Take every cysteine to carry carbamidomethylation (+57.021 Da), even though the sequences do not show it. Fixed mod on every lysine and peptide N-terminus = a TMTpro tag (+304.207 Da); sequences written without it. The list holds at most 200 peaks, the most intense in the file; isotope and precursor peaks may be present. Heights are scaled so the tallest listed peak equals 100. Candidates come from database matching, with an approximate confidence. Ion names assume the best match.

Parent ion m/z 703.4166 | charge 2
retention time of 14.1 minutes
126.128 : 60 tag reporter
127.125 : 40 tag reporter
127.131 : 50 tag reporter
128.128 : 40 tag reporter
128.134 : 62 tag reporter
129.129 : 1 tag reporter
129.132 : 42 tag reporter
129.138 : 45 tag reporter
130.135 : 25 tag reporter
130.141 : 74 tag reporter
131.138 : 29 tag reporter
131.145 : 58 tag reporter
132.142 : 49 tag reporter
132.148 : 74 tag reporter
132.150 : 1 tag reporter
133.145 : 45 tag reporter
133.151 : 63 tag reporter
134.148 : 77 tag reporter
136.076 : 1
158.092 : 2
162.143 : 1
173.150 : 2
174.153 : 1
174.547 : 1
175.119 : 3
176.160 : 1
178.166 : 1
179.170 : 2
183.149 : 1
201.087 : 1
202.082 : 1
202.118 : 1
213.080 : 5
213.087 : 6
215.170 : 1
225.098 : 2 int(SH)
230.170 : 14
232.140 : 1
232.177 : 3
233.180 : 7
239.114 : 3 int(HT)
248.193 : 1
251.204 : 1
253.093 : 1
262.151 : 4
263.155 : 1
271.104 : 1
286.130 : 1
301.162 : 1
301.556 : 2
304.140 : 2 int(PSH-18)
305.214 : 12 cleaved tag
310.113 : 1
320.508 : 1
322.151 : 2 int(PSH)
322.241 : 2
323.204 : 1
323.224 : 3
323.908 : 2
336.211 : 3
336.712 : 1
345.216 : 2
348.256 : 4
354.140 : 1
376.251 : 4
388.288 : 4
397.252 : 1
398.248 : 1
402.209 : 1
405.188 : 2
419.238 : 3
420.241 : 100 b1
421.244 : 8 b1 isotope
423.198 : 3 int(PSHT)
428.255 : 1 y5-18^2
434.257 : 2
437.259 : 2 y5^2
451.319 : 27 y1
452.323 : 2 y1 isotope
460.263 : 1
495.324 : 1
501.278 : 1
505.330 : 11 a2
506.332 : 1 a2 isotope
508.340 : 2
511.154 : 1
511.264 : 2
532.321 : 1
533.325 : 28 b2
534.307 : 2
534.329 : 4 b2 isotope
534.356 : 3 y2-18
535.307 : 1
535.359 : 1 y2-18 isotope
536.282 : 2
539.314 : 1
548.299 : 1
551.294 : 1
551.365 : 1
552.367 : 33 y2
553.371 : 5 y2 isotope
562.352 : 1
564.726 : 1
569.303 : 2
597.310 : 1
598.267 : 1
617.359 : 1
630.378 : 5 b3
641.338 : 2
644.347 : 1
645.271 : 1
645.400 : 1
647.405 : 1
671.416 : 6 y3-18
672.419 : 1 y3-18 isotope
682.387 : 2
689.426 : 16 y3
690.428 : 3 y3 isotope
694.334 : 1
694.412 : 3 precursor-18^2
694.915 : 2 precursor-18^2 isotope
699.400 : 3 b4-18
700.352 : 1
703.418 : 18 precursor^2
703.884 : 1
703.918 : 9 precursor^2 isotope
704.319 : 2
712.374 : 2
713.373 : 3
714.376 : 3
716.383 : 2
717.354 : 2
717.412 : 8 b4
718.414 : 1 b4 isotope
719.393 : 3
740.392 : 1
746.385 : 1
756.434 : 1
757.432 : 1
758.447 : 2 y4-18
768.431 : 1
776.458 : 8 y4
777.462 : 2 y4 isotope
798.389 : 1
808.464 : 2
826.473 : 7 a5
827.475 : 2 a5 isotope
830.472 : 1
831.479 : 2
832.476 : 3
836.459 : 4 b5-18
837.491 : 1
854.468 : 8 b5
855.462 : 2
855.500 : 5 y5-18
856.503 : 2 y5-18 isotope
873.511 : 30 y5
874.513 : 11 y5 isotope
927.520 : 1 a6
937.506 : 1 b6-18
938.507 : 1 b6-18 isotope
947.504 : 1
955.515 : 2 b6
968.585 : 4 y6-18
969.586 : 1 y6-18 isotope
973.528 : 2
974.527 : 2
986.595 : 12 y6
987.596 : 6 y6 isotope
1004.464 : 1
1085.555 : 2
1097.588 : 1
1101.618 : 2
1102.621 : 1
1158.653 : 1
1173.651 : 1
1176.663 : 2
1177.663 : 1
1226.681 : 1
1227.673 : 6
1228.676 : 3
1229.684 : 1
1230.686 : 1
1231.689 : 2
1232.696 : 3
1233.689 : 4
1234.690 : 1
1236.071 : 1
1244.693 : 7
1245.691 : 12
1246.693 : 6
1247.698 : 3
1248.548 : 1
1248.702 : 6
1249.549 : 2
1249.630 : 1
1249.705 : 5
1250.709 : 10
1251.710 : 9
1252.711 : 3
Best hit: DLPSHTK (very strong, 98%)
Modified residues: only the fixed ones; Formula: C50[13C]14H106N12[15N]4O18; Bonds covered: 6 of 6; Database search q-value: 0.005; Protein: Spliceosome-associated protein CWC15 homolog (Cwc15, Q5BJP2); Residues: 34-40; Taxon: Rattus norvegicus; Observed mass: 1404.819 Da

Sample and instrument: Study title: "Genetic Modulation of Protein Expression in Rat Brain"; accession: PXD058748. Origin (species): Rattus norvegicus. Sample details: material: whole brain. Peptides were produced with trypsin as the protease. Instrument and fragmentation method: Orbitrap Fusion, HCD.